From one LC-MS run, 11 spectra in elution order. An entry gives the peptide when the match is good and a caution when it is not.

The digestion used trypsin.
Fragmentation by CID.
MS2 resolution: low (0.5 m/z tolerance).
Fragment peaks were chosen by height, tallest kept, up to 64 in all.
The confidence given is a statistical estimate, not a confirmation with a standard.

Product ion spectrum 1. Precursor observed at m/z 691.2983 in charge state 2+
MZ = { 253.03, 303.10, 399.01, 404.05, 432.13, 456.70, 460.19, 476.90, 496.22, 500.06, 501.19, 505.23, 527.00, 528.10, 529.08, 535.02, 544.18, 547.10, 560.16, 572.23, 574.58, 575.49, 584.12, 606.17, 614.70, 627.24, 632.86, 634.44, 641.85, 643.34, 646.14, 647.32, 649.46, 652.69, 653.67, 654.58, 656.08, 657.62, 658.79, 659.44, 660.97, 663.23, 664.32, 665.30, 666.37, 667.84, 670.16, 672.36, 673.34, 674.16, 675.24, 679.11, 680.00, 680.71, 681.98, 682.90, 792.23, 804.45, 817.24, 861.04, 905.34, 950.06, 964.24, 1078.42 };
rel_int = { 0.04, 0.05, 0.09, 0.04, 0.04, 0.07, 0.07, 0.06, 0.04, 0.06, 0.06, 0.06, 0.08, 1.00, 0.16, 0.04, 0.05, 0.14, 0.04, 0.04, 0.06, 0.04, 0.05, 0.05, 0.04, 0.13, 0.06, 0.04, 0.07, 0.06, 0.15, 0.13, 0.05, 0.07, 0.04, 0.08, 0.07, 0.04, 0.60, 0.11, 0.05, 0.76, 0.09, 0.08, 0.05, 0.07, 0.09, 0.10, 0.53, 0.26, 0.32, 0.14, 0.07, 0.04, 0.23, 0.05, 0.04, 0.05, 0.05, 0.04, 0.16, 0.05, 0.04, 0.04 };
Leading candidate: LSEM[+15.9949]TEQDQ[+0.9840]QR
Match probability: 55%
Other possibilities: LSEM[+15.9949]TEQDQQ[+0.9840]R, probability 45%
Same sequence; the site is what is uncertain.
Fragment assignments for the leading candidate:
mz,ion
675.24,y5
905.34,y7
547.10,y4
527.00,y8^2
303.10,y2
804.45,y6
817.24,b7-H2O
432.13,y3
560.16,b5-H2O

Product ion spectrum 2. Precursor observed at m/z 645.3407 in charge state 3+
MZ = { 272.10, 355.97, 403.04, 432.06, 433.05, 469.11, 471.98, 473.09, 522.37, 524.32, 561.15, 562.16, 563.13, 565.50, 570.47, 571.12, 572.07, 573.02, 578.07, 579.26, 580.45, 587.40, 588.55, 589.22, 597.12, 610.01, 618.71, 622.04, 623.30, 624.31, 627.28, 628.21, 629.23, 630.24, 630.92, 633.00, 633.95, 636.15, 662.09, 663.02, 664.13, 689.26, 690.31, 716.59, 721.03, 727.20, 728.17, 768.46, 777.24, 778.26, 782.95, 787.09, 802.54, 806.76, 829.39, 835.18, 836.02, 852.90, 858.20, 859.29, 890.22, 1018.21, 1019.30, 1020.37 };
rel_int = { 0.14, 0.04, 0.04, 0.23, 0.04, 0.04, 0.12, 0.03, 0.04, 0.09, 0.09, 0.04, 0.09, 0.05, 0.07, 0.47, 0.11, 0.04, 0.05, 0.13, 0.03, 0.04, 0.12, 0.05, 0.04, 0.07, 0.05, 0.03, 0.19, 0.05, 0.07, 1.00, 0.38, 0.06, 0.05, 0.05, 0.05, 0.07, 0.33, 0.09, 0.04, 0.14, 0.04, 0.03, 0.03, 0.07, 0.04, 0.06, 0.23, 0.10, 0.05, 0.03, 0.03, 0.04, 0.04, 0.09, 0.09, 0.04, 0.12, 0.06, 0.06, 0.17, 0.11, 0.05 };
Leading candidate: RYAGLKPEELPTCESLK
Match probability: 35%
Other possibilities: none
Fragment assignments:
mz,ion
628.21,b11^2
777.24,y7
623.30,y11^2
689.26,b6
579.26,b10^2 or y5
778.26,y7 M+1
561.15,b5
690.31,b6 M+1

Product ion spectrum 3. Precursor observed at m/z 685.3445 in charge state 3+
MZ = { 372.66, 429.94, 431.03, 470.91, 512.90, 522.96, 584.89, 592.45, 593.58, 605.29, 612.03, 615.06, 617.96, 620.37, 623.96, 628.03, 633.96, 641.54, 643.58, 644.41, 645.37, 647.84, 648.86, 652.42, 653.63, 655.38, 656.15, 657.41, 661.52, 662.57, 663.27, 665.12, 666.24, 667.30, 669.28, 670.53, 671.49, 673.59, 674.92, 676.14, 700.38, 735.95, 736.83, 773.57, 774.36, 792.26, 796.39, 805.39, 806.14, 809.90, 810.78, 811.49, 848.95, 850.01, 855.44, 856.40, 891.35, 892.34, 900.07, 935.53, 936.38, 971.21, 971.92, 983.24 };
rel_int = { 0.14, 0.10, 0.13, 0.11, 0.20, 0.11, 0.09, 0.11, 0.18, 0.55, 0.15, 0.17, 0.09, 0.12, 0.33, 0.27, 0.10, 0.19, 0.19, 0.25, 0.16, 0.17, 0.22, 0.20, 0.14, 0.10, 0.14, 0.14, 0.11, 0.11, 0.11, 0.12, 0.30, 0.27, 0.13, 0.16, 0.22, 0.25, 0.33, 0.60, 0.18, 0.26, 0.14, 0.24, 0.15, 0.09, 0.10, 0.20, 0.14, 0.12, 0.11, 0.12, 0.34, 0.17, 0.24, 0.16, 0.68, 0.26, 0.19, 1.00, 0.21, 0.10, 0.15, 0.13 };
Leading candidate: IAATNLAGIGQ[+0.9840]PSDPSEHFK
Match probability: 75%
Other possibilities: none
Fragment assignments:
mz,ion
935.53,y18^2
623.96,y18^3
735.95,y14^2
900.07,y17^2
700.38,y13^2
971.21,y19^2
655.38,b7

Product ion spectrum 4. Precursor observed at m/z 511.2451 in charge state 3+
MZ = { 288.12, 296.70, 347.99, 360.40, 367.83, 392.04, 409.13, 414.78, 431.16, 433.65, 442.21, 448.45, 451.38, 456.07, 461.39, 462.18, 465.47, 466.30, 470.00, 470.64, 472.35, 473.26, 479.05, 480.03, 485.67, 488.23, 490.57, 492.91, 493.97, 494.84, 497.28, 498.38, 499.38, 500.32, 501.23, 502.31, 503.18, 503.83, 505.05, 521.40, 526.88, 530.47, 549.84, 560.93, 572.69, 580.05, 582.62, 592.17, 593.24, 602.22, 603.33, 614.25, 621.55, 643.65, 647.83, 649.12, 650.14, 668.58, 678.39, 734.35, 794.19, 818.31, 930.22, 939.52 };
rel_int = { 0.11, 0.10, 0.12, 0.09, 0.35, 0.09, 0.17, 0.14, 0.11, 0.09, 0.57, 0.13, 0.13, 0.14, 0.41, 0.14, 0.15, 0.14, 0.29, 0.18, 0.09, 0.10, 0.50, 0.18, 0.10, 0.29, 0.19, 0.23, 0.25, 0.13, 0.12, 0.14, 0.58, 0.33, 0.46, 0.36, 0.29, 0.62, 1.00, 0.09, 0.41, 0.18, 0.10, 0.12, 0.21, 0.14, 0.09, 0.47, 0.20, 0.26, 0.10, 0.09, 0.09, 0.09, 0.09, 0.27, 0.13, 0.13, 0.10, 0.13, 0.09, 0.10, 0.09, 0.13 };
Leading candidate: SYHIFYQ[+0.9840]IMSNK
Match probability: 20%
Other possibilities: SYHIFYQIMSN[+0.9840]K, probability 15%
Same sequence; the site is what is uncertain.
Fragment assignments for the leading candidate:
mz,ion
505.05,precursor-H2O^3
479.05,y4
592.17,y5
501.23,b4
572.69,y9^2
593.24,y5 M+1
480.03,y4 M+1
470.64,b7^2
347.99,y3

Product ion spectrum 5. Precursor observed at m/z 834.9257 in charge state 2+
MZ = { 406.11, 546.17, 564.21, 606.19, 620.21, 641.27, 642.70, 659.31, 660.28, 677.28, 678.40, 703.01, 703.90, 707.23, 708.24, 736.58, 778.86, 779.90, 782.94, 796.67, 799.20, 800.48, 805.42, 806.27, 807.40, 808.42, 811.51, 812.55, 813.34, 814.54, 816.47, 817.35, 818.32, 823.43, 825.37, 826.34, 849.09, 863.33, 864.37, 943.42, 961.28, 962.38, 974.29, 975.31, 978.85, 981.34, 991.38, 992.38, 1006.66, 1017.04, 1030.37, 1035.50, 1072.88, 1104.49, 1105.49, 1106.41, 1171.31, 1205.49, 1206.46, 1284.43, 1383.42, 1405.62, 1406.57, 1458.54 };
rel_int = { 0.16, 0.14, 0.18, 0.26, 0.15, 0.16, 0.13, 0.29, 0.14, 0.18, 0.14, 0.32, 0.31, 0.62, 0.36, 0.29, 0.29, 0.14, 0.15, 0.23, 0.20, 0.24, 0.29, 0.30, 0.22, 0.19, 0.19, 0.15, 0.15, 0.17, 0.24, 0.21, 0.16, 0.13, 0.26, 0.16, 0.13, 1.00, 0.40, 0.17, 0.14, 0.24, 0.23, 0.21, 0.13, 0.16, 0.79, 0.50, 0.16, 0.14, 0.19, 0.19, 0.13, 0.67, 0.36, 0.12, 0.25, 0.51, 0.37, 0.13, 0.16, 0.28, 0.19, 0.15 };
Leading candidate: YVSLTIQGVTAEDSGK as its M+1 isotope
Match probability: 85%
Other possibilities: none
Fragment assignments:
mz,ion
863.33,y9
991.38,y10
1104.49,y11
707.23,y7
1205.49,y12
992.38,y10 M+1
864.37,y9 M+1
1206.46,y12 M+1
708.24,y7 M+1
1105.49,y11 M+1
806.27,y8
659.31,b6-H2O
805.42,b7
1405.62,y14
825.37,precursor-H2O^2
606.19,y6
1406.57,y14 M+1
564.21,b5
677.28,b6
943.42,b9-H2O
406.11,y4
546.17,b5-H2O
660.28,b6-H2O M+1

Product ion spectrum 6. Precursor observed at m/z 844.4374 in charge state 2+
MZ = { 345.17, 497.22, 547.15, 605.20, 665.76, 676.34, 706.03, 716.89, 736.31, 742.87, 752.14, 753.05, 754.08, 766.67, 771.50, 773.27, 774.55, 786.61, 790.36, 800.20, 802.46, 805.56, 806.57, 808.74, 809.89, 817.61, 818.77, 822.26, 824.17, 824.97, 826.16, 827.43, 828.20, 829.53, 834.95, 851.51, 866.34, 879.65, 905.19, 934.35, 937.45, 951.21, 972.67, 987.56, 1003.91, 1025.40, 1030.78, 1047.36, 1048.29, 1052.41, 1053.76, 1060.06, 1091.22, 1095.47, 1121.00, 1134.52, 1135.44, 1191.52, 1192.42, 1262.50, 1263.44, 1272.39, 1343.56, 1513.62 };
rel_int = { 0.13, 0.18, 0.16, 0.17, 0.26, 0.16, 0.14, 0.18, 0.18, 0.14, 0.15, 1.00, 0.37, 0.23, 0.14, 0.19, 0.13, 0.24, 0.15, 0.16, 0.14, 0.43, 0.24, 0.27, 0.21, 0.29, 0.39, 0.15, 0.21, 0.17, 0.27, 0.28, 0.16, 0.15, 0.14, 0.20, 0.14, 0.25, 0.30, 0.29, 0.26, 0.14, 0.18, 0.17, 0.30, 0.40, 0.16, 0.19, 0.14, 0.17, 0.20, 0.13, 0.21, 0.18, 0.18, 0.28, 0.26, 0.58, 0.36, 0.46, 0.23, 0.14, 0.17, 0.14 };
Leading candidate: LAAGLAGSLEEQ[+0.9840]MAGLR
Match probability: 98%
Other possibilities: none
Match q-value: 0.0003
Fragment assignments:
mz,ion
1191.52,y11
1262.50,y12
805.56,y7
1192.42,y11 M+1
934.35,y8
1134.52,y10
806.57,y7 M+1
1263.44,y12 M+1
1047.36,y9
497.22,b6
736.31,b9-H2O
716.89,y14^2
1343.56,b14
676.34,y6
547.15,y5
1513.62,b16
1048.29,y9 M+1
345.17,y3

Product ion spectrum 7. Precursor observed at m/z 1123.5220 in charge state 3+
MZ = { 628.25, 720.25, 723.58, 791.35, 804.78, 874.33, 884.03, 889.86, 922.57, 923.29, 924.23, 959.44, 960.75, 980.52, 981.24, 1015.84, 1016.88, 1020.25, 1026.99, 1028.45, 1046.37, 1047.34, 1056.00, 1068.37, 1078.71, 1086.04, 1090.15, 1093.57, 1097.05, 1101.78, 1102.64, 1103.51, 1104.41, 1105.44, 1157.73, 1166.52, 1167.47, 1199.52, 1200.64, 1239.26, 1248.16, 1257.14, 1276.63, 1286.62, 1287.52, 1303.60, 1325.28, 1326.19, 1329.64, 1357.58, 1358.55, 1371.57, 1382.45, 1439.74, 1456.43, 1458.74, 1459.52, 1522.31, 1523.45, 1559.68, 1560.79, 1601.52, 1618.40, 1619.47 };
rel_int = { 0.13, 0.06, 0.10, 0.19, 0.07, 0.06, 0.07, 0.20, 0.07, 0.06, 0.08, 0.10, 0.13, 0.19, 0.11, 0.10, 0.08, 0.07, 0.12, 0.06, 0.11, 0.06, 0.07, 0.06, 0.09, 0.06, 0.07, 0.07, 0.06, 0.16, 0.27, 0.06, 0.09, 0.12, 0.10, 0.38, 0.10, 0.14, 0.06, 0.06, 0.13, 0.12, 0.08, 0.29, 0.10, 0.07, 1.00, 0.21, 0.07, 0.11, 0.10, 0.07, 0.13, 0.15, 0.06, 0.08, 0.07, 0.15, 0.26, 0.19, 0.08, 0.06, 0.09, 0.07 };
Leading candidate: LEEM[+15.9949]SNIFQ[+0.9840]SSGVENYPPEPKSPAGGN[+0.9840]EKSK
Match probability: 30%
Other possibilities: LEEM[+15.9949]SNIFQSSGVEN[+0.9840]YPPEPKSPAGGN[+0.9840]EKSK, probability 25%; LEEM[+15.9949]SN[+0.9840]IFQSSGVENYPPEPKSPAGGN[+0.9840]EKSK, probability 15%
Same sequence; the site is what is uncertain.
Fragment assignments for the leading candidate:
mz,ion
1325.28,y25^2 or b24^2
980.52,b8
791.35,y8
1439.74,b13 or b27^2
1382.45,y26^2 or b26^2
1329.64,y13
1086.04,y30^3

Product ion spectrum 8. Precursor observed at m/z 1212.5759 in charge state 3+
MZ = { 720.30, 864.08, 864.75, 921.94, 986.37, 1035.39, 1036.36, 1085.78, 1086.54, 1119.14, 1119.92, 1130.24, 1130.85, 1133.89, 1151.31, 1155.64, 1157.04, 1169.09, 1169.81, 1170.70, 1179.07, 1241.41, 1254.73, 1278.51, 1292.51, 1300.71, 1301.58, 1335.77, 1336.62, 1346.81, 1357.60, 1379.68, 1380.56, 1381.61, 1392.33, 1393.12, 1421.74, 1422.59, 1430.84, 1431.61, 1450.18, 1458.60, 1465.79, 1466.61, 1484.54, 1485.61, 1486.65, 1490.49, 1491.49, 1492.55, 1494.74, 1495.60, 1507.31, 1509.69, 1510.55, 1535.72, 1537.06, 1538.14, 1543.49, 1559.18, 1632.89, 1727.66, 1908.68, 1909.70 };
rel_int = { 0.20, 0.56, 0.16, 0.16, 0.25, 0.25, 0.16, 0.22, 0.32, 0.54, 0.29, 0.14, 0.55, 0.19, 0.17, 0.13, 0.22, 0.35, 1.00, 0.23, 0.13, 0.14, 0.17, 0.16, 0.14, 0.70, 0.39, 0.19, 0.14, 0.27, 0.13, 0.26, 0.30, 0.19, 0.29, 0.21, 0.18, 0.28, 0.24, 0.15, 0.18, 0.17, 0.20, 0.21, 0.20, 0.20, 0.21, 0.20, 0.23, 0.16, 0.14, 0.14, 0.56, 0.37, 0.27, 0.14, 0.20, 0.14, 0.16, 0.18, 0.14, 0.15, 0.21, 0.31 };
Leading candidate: KIEFEQFLPMMQAISN[+0.9840]NKDQGGYEDFVEGLR as its M+1 isotope
Match probability: 70%
Other possibilities: KIEFEQFLPMMQAISN[+0.9840]NKDQ[+0.9840]GGYEDFVEGLR, probability 5%; KIEFEQFLPMMQAISN[+0.9840]N[+0.9840]KDQGGYEDFVEGLR, probability 5%
Fragment assignments for the leading candidate:
mz,ion
1169.81,y30^3
1300.71,y23^2
864.08,y15^2
1035.39,b8
1430.84,y25^2
1466.61,y13-H2O
720.30,y6
1484.54,y13
1485.61,y13 M+1
1133.89,b19^2
1559.18,y27^2
1254.73,b22^2
1458.60,b25^2
1036.36,b8 M+1
1632.89,y28^2
1241.41,y11
1494.74,y26^2 or a12
1357.60,y24^2

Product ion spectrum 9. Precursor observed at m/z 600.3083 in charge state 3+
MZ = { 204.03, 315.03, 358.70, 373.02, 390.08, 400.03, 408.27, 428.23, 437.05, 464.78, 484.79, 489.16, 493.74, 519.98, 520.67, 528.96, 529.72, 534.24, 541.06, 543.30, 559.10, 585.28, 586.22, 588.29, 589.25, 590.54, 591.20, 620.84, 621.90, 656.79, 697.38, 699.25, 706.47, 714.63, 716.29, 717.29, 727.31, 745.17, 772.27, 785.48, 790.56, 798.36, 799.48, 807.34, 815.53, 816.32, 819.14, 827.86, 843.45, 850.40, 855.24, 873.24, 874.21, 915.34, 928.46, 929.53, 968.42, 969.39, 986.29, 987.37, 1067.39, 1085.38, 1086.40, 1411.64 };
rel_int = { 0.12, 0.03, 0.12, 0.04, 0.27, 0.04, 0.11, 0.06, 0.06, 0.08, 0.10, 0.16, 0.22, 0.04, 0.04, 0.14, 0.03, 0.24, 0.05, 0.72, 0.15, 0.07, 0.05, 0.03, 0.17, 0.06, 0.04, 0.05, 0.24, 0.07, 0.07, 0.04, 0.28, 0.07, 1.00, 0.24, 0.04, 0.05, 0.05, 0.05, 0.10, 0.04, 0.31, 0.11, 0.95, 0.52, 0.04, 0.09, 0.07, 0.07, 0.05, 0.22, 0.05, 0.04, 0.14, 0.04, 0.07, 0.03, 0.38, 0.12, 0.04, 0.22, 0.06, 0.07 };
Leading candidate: AQEQQNLGLTPEREGK as its M+1 isotope
Match probability: 98%
Other possibilities: none
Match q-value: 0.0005
Fragment assignments:
mz,ion
986.29,y9
493.74,y9^2
489.16,y4
987.37,y9 M+1
204.03,y2
484.79,y9-H2O^2 or y13-H2O^3
585.28,b5
968.42,y9-H2O
697.38,y6-H2O
699.25,b6
969.39,y9-H2O M+1
315.03,y3-H2O

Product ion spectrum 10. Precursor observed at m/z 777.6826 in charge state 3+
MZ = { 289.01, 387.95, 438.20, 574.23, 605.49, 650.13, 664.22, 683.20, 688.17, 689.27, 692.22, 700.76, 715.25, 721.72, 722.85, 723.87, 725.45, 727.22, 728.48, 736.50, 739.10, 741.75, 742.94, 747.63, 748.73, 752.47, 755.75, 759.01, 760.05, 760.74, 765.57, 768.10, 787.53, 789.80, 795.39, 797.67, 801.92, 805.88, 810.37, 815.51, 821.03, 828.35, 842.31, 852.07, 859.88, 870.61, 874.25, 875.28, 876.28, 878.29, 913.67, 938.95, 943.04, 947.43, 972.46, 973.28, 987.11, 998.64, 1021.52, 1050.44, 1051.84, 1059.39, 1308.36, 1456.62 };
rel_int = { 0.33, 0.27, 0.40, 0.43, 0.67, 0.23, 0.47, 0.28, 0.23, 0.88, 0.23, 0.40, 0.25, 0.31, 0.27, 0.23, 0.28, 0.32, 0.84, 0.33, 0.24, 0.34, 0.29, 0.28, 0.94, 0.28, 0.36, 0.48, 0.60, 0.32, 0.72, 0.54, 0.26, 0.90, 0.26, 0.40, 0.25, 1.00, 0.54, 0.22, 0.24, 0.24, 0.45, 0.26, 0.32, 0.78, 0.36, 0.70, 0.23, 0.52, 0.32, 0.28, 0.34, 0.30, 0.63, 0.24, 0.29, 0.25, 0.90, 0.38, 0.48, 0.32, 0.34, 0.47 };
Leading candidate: EFGIDPQNMFEFWDWVGGR as its M+1 isotope
Match probability: 85%
Other possibilities: none
Fragment assignments:
mz,ion
1021.52,b16^2
689.27,y6
728.48,b12^2
875.28,y7
574.23,y5
438.20,y7^2
1050.44,b17^2
1308.36,b11
289.01,y3
387.95,y4
787.53,b7
715.25,y11^2
876.28,y7 M+1
650.13,y10^2

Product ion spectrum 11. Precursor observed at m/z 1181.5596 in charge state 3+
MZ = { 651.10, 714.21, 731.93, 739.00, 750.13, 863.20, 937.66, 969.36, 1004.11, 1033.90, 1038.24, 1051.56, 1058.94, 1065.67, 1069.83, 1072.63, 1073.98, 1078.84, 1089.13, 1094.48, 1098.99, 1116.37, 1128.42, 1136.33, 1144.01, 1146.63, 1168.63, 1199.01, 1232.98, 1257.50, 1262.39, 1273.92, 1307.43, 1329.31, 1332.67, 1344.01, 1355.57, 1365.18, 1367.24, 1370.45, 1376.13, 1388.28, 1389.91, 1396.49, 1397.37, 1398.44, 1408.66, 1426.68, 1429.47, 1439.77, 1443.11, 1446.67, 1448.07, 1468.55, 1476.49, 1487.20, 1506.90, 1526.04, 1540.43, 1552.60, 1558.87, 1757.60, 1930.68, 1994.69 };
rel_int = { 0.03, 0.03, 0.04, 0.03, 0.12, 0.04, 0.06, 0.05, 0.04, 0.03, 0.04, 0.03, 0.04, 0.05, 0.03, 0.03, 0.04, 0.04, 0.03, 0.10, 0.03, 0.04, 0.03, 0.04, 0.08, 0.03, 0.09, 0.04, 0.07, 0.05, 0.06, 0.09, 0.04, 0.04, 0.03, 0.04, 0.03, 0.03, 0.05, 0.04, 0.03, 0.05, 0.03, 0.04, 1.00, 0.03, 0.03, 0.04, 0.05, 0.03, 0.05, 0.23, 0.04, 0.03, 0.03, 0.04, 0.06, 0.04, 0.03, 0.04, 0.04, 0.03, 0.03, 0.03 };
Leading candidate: N[+0.9840]GYTTIVPDFFVGQEPWDPAGDWSTFPAWLK
Match probability: 80%
Other possibilities: none
Fragment assignments:
mz,ion
1397.37,y24^2
1446.67,y25^2
750.13,b7
1094.48,y19^2
1144.01,y20^2
937.66,y16^2
1355.57,b12